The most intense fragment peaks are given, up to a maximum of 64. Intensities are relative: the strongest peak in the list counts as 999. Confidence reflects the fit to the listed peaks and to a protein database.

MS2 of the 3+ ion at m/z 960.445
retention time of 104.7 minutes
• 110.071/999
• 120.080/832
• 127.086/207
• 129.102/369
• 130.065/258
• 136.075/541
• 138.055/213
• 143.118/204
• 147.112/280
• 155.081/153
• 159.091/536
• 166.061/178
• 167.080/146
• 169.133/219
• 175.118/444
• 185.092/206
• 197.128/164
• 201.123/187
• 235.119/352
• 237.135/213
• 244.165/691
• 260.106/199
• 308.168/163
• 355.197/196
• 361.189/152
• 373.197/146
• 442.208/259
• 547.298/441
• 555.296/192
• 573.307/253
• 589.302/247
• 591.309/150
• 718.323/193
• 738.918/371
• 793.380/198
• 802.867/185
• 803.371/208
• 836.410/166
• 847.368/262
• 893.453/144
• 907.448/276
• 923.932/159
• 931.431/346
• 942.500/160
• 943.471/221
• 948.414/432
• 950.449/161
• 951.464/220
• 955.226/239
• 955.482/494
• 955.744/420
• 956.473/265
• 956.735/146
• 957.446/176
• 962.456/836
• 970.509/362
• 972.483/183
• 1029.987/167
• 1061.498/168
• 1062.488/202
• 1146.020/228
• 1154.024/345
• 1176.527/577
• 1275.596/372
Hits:
1) AMGISIPSPVM(+15.99)ENNFVDLTEDTEEPK 90%
Modifications: oxidation on M11 | Elemental formula: C123H195N29O46S2 | Calculated mass: 2878.3252 Da | Share of listed intensity explained: 31% | Bond coverage: 10 of 25 | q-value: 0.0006 | Protein: Bromodomain-containing protein 7 (BRD7, Q9NPI1) | Organism: Homo sapiens
Peak assignments:
- 147.112: y1
- 244.165: y2
- 718.323: y6
- 847.368: y7
- 948.414: y8
- 1061.498: y9
- 1176.527: y10
- 1275.596: y11
- 1154.024: y20(2+)
- 260.106: b3
- 573.307: b6
- 129.102: y1-18
- 355.197: y3-18
- 442.208: b5-18
- 555.296: b6-18
- 361.189: int(NFV)
- 120.080: imm F

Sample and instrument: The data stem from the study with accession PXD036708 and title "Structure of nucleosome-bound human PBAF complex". Sample organism: Homo sapiens. Experimental condition: strain: Expi293F; material: purified recombinant PBAF complex bound to acetylated nucleosome; treatment: DSS cross-linking with ADP-BeF3. Proteins were subjected to digestion with trypsin. The measurements used Q Exactive as the mass spectrometer and HCD for fragmentation.